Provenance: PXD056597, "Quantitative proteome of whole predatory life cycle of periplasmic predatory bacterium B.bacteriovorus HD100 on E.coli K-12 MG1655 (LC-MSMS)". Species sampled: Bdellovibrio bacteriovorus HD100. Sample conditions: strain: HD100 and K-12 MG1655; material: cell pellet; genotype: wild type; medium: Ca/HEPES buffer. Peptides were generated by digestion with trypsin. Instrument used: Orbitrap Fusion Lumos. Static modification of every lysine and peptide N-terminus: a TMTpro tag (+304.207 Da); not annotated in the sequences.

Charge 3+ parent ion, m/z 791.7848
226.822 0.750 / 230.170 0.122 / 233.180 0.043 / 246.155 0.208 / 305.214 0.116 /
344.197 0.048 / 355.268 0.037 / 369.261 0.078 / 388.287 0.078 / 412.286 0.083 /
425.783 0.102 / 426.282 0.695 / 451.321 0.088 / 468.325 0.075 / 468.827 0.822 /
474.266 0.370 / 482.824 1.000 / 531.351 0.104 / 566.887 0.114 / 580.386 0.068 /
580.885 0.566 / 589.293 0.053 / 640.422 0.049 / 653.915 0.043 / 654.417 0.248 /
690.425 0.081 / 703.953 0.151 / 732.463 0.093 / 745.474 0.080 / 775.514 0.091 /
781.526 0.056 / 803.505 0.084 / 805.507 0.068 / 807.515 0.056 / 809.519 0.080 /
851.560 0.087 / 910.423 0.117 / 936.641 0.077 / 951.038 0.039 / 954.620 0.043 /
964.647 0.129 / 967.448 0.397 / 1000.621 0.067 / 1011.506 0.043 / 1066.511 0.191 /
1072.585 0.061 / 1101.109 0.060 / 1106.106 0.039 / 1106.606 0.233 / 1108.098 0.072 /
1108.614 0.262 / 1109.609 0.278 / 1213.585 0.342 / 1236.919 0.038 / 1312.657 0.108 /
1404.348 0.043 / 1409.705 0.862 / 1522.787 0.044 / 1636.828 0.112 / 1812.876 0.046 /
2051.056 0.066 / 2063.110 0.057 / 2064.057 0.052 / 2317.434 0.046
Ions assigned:
  246.155 y2
  305.214 cleaved tag
  344.197 int PVF
  369.261 b1++
  426.282 b2++
  474.266 y4
  482.824 b3++
  531.351 b4++
  580.885 b5++
  589.293 y5
  654.417 b6++
  703.953 b7++
  732.463 b8++
  851.560 b2
  910.423 y8
  936.641 a3
  964.647 b3
  967.448 y9
  1066.511 y10
  1213.585 y11
  1312.657 y12
  1409.705 y13
  1522.787 y14
  1636.828 y15
Assignment: KNIPVFVGSSFDVEAR (confident)
Mods: only the fixed ones
Formula: C96[13C]14H175N23[15N]4O30
Protein: Aspartokinase (lysC, Q6MRF3)
Location: 281-296
Organism: Bdellovibrio bacteriovorus
Residues the ladder does not order: S9-F11, V13-E14, A15-R16